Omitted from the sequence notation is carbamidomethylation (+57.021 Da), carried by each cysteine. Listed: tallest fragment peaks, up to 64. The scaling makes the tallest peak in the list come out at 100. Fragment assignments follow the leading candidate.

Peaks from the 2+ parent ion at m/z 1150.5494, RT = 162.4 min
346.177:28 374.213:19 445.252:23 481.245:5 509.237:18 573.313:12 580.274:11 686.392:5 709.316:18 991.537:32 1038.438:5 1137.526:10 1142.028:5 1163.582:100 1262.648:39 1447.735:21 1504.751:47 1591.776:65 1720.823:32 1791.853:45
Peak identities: y4 = 374.213, y5 = 445.252, y6 = 573.313, y7 = 686.392, y10 = 991.537, y12 = 1163.582, y13 = 1262.648, y15 = 1447.735, y16 = 1504.751, y17 = 1591.776, y18 = 1720.823, y19 = 1791.853, b3 = 346.177, b4 = 509.237, b5 = 580.274, b6 = 709.316, b10 = 1038.438, b11 = 1137.526, a4 = 481.245, p-NH3^2 = 1142.028
Interpretation: TPFYAESGGQVGDTGFLQAGAAR
Confidence in the match: secure
Could also be: nothing close
PTMs: none | Chemical formula: C101H150N28O34 | Bonds covered: 13 of 22 | From protein: Alanine--tRNA ligase (alaS, Q88EI8) | Protein positions: 494-516 | Precursor neutral mass: 2299.084 Da | Residues the ladder does not order: T1-F3, G9-Q10, G12-D13, T14-F16, G20-R23

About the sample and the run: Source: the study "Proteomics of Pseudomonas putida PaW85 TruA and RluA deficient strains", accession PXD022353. The sample comes from Pseudomonas putida KT2440. Sample conditions: strain: PaW85 (KT2440 isogenic); material: whole cells; genotype: rluA deletion; medium: M9 glucose + casamino acids; time: mid-log phase. Proteins were digested with trypsin. Instrument of acquisition: LTQ Orbitrap XL.